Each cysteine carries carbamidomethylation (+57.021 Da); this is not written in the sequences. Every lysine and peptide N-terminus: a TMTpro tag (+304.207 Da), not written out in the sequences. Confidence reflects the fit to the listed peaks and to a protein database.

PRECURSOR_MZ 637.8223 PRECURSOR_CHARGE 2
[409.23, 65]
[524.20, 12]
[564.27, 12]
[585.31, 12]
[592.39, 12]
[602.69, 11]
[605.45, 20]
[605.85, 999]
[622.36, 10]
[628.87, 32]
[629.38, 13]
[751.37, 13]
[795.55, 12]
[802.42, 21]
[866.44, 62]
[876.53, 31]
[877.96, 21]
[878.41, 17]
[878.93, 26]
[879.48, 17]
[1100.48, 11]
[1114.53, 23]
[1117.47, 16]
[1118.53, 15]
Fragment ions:
m/z 409.23: y3
m/z 622.36: b3
m/z 751.37: b4
m/z 866.44: b5
m/z 1100.48: b7
m/z 628.87: precursor-H2O++
First choice: GM(+15.99)LEDYAR (high, 90%)
Mods: oxidation on M2 | Precursor error: +0.3 ppm | Bonds covered: 4 of 7 | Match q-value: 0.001

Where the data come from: The sample material stems from Streptomyces formicae. Biomass from SFM agar (5 days, cellophane) lysed in SDS, chloroform/methanol precipitation, trypsin digestion in SDC, TMT16plex labelling, pooled, high-pH reversed-phase fractionation, LC-MS/MS on Orbitrap Eclipse. Sample conditions: material: whole-cell biomass; medium: SFM agar; time: 5 days growth. Cleaved with trypsin. Acquisition details: instrument Orbitrap Eclipse, fragmentation CID. Fragment m/z values are accurate only to about 0.5.